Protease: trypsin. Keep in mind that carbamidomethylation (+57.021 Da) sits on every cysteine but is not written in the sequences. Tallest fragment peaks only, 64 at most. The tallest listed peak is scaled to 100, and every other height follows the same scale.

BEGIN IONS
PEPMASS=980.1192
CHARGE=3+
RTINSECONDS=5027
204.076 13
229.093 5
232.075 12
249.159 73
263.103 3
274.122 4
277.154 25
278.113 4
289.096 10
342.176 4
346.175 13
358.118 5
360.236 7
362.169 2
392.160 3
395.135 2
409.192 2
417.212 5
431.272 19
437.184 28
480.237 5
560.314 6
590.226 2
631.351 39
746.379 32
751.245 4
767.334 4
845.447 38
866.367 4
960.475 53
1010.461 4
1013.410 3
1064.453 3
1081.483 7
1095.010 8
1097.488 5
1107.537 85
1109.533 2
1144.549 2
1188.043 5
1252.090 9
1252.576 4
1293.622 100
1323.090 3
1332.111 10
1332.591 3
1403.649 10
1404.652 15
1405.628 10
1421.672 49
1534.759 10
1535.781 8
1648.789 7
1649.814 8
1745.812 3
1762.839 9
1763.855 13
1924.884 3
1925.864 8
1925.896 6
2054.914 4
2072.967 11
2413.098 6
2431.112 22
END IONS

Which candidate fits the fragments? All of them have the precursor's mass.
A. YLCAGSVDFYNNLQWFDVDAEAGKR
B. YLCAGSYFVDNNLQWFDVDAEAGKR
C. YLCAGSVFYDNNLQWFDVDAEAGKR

The answer is A, YLCAGSVDFYNNLQWFDVDAEAGKR. The number of matched b and y ions is 19 for A, 16 for B and 16 for C.

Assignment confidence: 99%
Fragment ions: 360.24 [y3 +GKR]; 431.27 [y4 +A]; 560.31 [y5 +E]; 631.35 [y6 +A]; 746.38 [y7 +D]; 845.45 [y8 +V]; 960.48 [y9 +D]; 1107.54 [y10 +F]; 1293.62 [y11 +W]; 1421.67 [y12 +Q]; 1534.76 [y13 +L]; 1648.79 [y14 +N]; 1762.84 [y15 +N]; 1925.90 [y16 +Y]; 2072.97 [y17 +F]; 2431.11 [y21]; 277.15 [b2 +YL]; 437.18 [b3 +C]; 866.37 [b8]; 1403.65 [y12-H2O]; 1404.65 [y12-NH3]; 1745.81 [y15-NH3]; 2413.10 [y21-H2O]; 1323.09 [y23-NH3++]; 249.16 [a2]; 409.19 [a3]; 229.09 [int(NN)]; 232.08 [int(CA)]; 263.10 [int(DF)]; 274.12 [int(LC)]; 278.11 [int(YN)]; 289.10 [int(CAG)]; 342.18 [int(NNL)]; 362.17 [int(VDF)]; 1763.86 [y15 M+1]